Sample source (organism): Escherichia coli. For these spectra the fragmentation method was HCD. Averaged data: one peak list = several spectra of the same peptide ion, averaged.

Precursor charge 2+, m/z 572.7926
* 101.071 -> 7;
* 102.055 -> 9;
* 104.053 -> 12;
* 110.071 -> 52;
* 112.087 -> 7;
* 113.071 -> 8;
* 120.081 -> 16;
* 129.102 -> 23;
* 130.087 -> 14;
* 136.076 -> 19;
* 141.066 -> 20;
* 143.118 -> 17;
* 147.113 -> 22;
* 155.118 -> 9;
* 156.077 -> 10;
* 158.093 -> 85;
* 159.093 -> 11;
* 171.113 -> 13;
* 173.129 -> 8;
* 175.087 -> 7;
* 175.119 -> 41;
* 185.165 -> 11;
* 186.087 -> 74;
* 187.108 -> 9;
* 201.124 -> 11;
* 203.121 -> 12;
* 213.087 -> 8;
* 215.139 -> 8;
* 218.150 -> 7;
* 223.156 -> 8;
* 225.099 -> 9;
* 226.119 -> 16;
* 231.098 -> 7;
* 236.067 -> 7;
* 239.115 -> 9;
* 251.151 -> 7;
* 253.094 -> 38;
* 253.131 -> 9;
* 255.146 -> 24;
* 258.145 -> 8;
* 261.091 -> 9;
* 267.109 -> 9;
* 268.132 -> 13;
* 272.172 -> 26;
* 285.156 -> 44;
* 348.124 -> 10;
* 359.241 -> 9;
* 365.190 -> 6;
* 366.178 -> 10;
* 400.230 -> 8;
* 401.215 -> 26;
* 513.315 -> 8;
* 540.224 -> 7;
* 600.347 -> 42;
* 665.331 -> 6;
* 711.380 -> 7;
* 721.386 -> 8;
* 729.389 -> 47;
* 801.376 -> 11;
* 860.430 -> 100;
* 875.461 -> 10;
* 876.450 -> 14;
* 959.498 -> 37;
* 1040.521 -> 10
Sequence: NAVMESLQPR (99%)
Modifications: none | Monoisotopic mass: 1143.5706 Da | Cleavages seen: 8 of 9
Fragment assignments:
  101.071 imm Q
  102.055 imm E
  104.053 imm M
  112.087 imm R-NH3
  143.118 internal AV-CO
  158.093 a2+
  159.093 a2+ M+1
  171.113 internal AV
  173.129 internal SL-CO
  175.119 y1+
  186.087 b2+
  201.124 internal SL
  226.119 internal QP
  255.146 y2-NH3+
  261.091 internal ME
  268.132 b3-NH3+
  272.172 y2+
  285.156 b3+
  348.124 internal MES
  400.230 y3+
  513.315 y4+
  600.347 y5+
  711.380 y6-H2O+
  729.389 y6+
  860.430 y7+
  959.498 y8+